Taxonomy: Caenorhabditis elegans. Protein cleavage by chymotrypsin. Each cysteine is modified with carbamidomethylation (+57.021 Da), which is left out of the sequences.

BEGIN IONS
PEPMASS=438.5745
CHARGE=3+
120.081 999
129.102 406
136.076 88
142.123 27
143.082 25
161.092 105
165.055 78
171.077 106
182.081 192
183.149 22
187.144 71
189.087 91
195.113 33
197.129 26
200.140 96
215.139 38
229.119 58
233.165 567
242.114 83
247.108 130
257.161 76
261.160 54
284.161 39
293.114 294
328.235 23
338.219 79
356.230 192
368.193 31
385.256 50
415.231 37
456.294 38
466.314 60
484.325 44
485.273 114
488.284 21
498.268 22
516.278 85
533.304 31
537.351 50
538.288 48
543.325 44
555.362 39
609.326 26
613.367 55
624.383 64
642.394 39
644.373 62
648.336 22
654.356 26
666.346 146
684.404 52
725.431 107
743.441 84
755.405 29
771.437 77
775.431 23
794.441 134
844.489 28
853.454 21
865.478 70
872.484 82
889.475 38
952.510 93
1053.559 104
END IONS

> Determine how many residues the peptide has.
12 residues in total.

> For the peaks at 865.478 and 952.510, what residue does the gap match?
That is a gap of 87.032, so it matches serine (S) (residue mass 87.032).

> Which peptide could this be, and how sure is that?
FITSAKGAKVEY
Conf.: 99%

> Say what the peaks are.
y1 (182.08), y4 (538.29), y5 (609.33), y6 (666.35), y7 (794.44), y8 (865.48), y9 (952.51), y10 (1053.56), b2 (261.16), y2-18 (293.11), y6-18 (648.34), a2 (233.17), internal TS-28 (161.09), internal TS-18 (171.08), internal IT-28 (187.14), internal TS (189.09), internal IT-18 (197.13), internal AK (200.14), internal IT (215.14), internal VE (229.12), internal AKG (257.16), internal GAKV (356.23), internal KGAK (385.26), Imm-F (120.08), Imm-Y (136.08)

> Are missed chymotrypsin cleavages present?
1 missed, following F1.

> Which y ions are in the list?
y1, y4, y5, y6, y7, y8, y9 and y10.

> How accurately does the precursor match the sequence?
Calc. m/z 438.5748, error -0.8 ppm.